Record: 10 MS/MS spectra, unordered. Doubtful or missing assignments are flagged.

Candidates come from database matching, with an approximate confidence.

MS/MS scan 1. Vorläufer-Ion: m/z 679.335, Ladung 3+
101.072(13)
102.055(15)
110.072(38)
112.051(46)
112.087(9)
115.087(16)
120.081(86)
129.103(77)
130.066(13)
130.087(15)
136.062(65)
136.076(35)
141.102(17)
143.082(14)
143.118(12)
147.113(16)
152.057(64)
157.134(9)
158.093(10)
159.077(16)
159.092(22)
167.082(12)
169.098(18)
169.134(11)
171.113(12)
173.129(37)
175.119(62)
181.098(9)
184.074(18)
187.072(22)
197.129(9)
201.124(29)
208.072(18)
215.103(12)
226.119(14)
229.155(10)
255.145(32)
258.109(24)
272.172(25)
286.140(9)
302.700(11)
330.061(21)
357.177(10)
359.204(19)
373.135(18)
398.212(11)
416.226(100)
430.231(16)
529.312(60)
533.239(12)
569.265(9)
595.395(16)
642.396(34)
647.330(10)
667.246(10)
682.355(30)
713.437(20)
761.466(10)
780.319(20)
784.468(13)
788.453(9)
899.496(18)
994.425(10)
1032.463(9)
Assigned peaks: none
Peptide candidates: unknown

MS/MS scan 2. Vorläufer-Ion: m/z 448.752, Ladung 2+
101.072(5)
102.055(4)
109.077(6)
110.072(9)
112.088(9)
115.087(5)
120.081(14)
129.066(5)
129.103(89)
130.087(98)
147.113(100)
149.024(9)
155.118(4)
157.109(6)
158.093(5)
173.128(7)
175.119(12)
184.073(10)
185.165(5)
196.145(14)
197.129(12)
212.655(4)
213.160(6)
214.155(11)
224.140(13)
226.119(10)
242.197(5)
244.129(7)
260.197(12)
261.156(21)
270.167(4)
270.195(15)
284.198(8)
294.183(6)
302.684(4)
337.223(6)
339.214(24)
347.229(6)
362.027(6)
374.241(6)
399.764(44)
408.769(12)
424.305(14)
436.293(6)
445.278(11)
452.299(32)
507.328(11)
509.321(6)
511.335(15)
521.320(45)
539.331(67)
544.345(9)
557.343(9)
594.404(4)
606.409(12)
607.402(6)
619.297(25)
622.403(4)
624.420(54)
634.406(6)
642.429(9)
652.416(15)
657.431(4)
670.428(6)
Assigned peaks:
147.113 → y1+
260.197 → y2+
347.229 → y3+
270.195 → b2+
129.103 → y1-H2O+
130.087 → y1-NH3+
642.429 → y6-H3PO4+
339.214 → b3-H3PO4+
452.299 → b4-H3PO4+
539.331 → b5-H3PO4+
619.297 → b5-H2O+
270.167 → b5-H3PO4++
652.416 → b6-H3PO4+
242.197 → a2+
399.764 → prec-H3PO4++
112.088 → immonium R-NH3
Peptide candidates:
* RLS(+79.97)LSLK, 0.98
Modifications: phosphorylation on S3; Elemental formula: C36H70N11O13P; Theoretical neutral mass: 895.4892 Da

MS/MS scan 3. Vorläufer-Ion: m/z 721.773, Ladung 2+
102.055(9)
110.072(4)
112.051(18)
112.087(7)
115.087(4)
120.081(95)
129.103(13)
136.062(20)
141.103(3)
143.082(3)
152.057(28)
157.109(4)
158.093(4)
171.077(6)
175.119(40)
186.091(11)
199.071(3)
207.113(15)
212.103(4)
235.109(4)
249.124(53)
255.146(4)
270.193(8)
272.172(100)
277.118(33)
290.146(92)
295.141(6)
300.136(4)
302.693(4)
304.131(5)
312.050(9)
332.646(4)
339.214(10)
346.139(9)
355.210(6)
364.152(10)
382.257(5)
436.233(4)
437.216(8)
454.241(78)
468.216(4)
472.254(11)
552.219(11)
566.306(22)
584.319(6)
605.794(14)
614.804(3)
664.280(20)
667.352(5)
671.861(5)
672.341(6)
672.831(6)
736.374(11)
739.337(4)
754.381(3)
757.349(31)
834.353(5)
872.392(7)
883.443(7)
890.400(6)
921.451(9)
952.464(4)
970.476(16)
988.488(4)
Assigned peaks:
175.119 → y1+
272.172 → y2+
664.280 → y5+
332.646 → y5++
277.118 → b2+
364.152 → b3+
157.109 → y1-H2O+
158.093 → y1-NH3+
255.146 → y2-NH3+
355.210 → y3-H3PO4+
566.306 → y5-H3PO4+
667.352 → y6-H3PO4+
834.353 → y7-H3PO4+
346.139 → b3-H2O+
249.124 → a2+
207.113 → internal SF-CO
212.103 → internal PN
235.109 → internal SF
102.055 → immonium E
112.087 → immonium R-NH3
120.081 → immonium F
Peptide candidates:
* FESFS(+79.97)TPNT(+79.97)PR, 0.55
* FES(+79.97)FSTPNT(+79.97)PR, 0.40

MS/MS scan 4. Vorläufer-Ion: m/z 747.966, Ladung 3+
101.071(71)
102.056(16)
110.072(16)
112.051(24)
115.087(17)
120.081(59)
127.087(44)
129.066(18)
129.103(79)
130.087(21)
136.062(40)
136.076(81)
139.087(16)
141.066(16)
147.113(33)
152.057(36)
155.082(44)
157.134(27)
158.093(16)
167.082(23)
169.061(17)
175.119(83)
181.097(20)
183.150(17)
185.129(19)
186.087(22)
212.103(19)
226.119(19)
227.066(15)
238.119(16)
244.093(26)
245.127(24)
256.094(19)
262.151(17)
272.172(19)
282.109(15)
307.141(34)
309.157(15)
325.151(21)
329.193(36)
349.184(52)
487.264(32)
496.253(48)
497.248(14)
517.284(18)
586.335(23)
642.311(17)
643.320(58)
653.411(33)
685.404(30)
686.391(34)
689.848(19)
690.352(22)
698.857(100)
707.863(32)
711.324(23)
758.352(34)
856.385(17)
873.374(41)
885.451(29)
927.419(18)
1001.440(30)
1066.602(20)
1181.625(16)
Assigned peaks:
175.119 → y1+
262.151 → y2+
349.184 → y3+
496.253 → y4+
643.320 → y5+
758.352 → y6+
873.374 → y7+
1001.440 → y8+
155.082 → b2+
158.093 → y1-NH3+
245.127 → y2-NH3+
325.151 → b4-H3PO4+
127.087 → a2+
101.071 → immonium Q
120.081 → immonium F
497.248 → y4+ M+1
Peptide candidates:
* GPST(+79.97)PLS(+79.97)QQGQQDDFFSSR, 0.60
* GPS(+79.97)TPLS(+79.97)QQGQQDDFFSSR, 0.35
* GPS(+79.97)T(+79.97)PLSQQGQQDDFFSSR, 0.05

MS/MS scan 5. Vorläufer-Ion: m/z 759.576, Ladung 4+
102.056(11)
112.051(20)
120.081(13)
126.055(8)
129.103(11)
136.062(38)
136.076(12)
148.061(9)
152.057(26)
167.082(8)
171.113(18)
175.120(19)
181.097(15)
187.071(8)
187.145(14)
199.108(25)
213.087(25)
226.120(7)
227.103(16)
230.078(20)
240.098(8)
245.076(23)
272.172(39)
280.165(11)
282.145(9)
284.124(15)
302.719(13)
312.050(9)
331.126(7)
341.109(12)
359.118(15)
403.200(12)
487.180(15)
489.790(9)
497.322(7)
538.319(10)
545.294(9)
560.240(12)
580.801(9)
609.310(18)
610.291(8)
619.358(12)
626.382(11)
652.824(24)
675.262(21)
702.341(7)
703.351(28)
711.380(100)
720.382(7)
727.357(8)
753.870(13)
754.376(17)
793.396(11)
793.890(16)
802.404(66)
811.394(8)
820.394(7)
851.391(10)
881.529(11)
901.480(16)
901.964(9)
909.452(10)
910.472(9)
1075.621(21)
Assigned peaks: none
Peptide candidates: unidentified

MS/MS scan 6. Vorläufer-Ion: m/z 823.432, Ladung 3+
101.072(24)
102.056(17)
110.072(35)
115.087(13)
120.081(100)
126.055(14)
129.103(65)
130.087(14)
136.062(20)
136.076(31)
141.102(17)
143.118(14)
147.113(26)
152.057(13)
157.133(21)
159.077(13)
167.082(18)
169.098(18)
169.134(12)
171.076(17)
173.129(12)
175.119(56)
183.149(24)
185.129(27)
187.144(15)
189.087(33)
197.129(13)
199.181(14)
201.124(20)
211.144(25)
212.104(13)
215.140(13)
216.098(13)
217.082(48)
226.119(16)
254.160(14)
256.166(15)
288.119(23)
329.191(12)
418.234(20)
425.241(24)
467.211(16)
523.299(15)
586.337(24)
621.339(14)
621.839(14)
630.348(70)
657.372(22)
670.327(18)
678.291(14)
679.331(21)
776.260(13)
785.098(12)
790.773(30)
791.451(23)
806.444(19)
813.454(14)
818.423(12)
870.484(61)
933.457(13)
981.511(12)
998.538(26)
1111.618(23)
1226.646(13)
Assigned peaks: none
Peptide candidates: none found

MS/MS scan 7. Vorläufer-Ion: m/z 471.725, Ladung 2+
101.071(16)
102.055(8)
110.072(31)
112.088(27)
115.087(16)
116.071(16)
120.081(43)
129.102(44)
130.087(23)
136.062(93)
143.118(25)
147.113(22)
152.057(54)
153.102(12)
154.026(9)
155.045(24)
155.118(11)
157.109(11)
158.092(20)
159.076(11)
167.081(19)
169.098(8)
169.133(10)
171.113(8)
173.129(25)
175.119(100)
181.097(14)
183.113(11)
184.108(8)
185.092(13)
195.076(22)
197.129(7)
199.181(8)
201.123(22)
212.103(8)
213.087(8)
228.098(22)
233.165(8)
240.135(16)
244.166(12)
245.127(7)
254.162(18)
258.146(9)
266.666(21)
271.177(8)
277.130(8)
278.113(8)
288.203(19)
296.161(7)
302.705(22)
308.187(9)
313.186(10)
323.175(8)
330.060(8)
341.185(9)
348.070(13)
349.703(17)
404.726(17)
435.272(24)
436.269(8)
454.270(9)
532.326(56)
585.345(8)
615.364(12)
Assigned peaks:
175.119 → y1+
288.203 → y2+
435.272 → y3+
532.326 → y4+
266.666 → y4++
157.109 → y1-H2O+
158.092 → y1-NH3+
271.177 → y2-NH3+
615.364 → y5-H3PO4+
308.187 → y5-H3PO4++
212.103 → b2-H2O+
213.087 → b2-NH3+
101.071 → a1+
112.088 → immonium R-NH3
120.081 → immonium F
436.269 → y3+ M+1
Peptide candidates:
* QTT(+79.97)PFLR, 0.98
Modifications: phosphorylation on T3; Elemental formula: C39H64N11O14P; Theoretical neutral mass: 941.4372 Da

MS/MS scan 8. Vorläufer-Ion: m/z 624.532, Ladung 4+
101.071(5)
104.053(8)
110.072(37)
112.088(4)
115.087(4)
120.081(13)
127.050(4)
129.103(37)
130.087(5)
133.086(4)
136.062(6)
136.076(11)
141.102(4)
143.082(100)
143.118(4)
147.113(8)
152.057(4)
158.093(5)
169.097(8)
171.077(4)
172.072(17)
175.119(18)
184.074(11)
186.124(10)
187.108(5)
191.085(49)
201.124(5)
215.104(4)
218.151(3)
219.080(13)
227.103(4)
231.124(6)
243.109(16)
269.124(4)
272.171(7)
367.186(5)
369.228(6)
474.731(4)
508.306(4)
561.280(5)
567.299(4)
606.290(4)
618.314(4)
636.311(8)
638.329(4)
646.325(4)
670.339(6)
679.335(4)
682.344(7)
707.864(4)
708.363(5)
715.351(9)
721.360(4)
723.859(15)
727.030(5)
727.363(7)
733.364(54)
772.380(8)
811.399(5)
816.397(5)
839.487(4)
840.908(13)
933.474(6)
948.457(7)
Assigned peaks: none
Peptide candidates: none found

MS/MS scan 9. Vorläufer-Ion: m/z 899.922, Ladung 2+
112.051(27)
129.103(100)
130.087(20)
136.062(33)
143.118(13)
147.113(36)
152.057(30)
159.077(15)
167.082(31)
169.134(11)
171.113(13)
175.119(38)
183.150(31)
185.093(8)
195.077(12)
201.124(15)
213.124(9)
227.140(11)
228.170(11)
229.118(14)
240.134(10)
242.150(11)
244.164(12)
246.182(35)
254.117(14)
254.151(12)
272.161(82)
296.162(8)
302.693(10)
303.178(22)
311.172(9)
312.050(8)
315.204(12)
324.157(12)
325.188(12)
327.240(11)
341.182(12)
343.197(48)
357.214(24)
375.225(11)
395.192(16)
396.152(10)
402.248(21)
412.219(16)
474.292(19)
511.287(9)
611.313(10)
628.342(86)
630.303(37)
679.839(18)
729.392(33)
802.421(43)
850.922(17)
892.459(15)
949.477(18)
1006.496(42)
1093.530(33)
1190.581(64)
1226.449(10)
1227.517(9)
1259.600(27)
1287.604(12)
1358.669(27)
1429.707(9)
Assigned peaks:
175.119 → y1+
303.178 → y2+
402.248 → y3+
628.342 → y5+
729.392 → y6+
892.459 → y7+
949.477 → y8+
1006.496 → y9+
1093.530 → y10+
1190.581 → y11+
159.077 → b2+
272.161 → b3+
343.197 → b4+
611.313 → y5-NH3+
1259.600 → y12-H3PO4+
630.303 → y12-H3PO4++
1358.669 → y13-H3PO4+
679.839 → y13-H3PO4++
1429.707 → y14-H3PO4+
254.151 → b3-H2O+
325.188 → b4-H2O+
511.287 → b6-H3PO4+
244.164 → a3+
315.204 → a4+
143.118 → internal GI-CO
167.082 → internal PS-H2O
171.113 → internal GI
185.093 → internal PS
201.124 → internal EV-CO
229.118 → internal EV
242.150 → internal GIA
Peptide candidates:
* TGIAVS(+79.97)PSGGYTPEVQR, 0.99
Modifications: phosphorylation on S6; Elemental formula: C74H120N21O29P; Theoretical neutral mass: 1797.8298 Da

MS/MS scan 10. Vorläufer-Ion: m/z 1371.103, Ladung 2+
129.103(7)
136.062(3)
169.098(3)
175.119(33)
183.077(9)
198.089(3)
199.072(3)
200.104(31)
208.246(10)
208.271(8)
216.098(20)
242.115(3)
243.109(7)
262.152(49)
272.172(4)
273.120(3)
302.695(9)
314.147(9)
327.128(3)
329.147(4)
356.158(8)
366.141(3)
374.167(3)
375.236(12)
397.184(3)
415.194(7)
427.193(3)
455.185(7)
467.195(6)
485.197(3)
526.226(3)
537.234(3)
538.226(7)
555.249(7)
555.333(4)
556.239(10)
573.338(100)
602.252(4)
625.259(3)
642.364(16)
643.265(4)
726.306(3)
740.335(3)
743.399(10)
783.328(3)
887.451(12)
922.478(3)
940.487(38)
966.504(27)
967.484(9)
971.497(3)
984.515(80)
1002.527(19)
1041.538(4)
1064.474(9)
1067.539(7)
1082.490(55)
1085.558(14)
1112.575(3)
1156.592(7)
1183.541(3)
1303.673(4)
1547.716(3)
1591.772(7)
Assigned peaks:
175.119 → y1+
262.152 → y2+
375.236 → y3+
573.338 → y5+
740.335 → y6+
1082.490 → y10+
1183.541 → y11+
200.104 → b2+
314.147 → b3+
415.194 → b4+
642.364 → y6-H3PO4+
743.399 → y7-H3PO4+
984.515 → y10-H3PO4+
1064.474 → y10-H2O+
1085.558 → y11-H3PO4+
1156.592 → y12-H3PO4+
1303.673 → y13-H3PO4+
1591.772 → y17-H3PO4+
183.077 → b2-NH3+
397.184 → b4-H2O+
455.185 → b5-NH3+
555.249 → b6-H2O+
556.239 → b6-NH3+
643.265 → b7-NH3+
198.089 → internal NT-H2O
216.098 → internal NT
242.115 → internal PGS
243.109 → internal QN
273.120 → internal NTG
374.167 → internal NTGT
Peptide candidates:
* AQNTGTSTGSFGSGSFATPGSTS(+79.97)PTLSR, 0.99
Modifications: phosphorylation on S23; Elemental formula: C110H174N33O47P; Theoretical neutral mass: 2740.1977 Da

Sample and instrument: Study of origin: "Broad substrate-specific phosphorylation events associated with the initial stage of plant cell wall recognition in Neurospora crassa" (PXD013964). The sample material stems from Neurospora crassa. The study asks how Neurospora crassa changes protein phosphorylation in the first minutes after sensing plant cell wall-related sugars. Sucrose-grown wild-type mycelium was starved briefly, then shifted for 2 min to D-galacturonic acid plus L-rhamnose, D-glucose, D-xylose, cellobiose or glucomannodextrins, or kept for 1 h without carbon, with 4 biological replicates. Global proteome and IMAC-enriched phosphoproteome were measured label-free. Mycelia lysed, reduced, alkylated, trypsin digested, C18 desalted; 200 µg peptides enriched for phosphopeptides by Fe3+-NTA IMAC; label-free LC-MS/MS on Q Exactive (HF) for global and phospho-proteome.